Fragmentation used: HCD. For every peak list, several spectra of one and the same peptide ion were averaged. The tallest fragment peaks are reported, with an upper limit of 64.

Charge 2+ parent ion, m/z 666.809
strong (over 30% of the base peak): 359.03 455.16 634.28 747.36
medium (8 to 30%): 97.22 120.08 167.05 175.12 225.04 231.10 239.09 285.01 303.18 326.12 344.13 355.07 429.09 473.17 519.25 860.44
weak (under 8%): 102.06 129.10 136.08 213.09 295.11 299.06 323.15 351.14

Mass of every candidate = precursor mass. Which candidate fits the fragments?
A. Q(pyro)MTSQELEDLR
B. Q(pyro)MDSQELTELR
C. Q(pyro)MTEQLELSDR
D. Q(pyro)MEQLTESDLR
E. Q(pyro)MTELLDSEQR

E, Q(pyro)MTELLDSEQR.

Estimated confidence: very high
Fragment ions: 102.06: imm E, 175.12: y1, 213.09: internal-TE-H2O, 231.10: internal-TE, 303.18: y2, 326.12: b3-H2O, 344.13: b3, 455.16: b4-H2O, 473.17: b4, 519.25: y4, 634.28: y5, 747.36: y6, 860.44: y7